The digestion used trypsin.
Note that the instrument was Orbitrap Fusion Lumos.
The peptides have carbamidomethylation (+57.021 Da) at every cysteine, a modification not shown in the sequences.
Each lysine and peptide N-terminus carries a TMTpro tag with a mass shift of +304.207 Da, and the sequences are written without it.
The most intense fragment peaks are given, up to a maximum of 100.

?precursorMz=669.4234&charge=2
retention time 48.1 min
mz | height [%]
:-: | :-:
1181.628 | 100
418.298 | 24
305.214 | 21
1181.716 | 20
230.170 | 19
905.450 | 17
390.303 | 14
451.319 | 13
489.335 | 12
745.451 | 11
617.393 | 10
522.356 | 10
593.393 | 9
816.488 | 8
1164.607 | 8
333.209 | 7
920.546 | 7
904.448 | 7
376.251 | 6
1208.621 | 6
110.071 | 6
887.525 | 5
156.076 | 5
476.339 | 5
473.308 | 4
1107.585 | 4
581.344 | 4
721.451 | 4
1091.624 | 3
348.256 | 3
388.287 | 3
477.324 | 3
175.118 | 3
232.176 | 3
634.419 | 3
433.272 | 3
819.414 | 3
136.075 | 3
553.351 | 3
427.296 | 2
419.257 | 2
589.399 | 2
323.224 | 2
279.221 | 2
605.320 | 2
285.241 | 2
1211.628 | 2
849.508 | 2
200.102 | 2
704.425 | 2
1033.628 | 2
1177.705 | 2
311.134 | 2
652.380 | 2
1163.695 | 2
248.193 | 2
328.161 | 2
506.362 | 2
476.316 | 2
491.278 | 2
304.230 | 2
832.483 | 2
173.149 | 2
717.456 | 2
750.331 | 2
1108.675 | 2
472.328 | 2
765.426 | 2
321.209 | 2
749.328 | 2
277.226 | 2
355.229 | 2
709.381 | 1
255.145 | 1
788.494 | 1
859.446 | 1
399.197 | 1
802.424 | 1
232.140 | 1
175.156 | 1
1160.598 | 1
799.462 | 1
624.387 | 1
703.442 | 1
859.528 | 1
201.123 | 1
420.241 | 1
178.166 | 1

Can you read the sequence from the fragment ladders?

The neutral mass calculated from the precursor m/z 669.4234 and charge 2+ is 1336.832 Da.

Start at 19.018 (water plus a proton) and follow the y series from the C-terminus:
y1 451.319: +432.301 = K(+304.21)
y2 522.356: +71.037 = A
y3 593.393: +71.037 = A
y4 721.451: +128.058 = Q
y5 849.508: +128.057 = Q
y6 920.546: +71.038 = A
Step from the final y ion to the whole peptide (MH+): 417.29 = L/I with the terminal +304.21

Reading from the N-terminal end, the b series starts at a proton (1.007):
b1 418.298: +417.291 = L/I with the terminal +304.21
b2 489.335: +71.037 = A
b3 617.393: +128.058 = Q
b4 745.451: +128.058 = Q
b5 816.488: +71.037 = A
b6 887.525: +71.037 = A
Remaining mass between the last b ion and MH+ - H2O: 432.30 = K(+304.21)

Peptide match IAQQAAK; calc. mass 1336.832 Da. Telling L from I takes more than these masses.

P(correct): 85%
Also possible: LAQQAAK - 15%
Labelled peaks, assuming the first: y1 +K 451.32; y2 +A 522.36; y3 +A 593.39; y4 +Q 721.45; y5 +Q 849.51; y6 +A 920.55; b1 +I 418.30; b2 +A 489.34; b3 +Q 617.39; b4 +Q 745.45; b5 +A 816.49; b6 +A 887.53; y4-H2O 703.44; y4-NH3 704.43; y5-NH3 832.48; b5-NH3 799.46; a1 390.30; a3 589.40; a4 717.46; a5 788.49; a6 859.53; int. AQQ 328.16; int. AQQA 399.20; cleaved tag 305.21